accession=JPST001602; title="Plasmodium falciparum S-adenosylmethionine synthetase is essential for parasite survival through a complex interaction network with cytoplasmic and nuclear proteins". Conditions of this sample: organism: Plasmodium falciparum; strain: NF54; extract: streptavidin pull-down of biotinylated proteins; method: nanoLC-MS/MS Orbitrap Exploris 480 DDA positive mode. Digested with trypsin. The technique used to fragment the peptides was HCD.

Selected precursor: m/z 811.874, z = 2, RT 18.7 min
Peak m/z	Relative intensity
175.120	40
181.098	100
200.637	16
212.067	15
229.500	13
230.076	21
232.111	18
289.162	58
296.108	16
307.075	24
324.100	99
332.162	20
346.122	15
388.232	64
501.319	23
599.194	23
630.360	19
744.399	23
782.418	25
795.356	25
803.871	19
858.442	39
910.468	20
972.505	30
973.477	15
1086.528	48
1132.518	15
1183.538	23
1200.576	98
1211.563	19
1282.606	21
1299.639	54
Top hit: YC(+57.02)VNNNNNEIVNR
ID confidence: almost certain
Molecular formula: C65H103N23O24S
Monoisotopic mass: 1621.7267 Da
What each peak is: {"y1": 175.120, "y2": 289.162, "y3": 388.232, "y4": 501.319, "y5": 630.360, "y6": 744.399, "y7": 858.442, "y8": 972.505, "y9": 1086.528, "y10": 1200.576, "y11": 1299.639, "b2": 324.100, "y10-NH3": 1183.538, "y11-NH3": 1282.606, "a2": 296.108}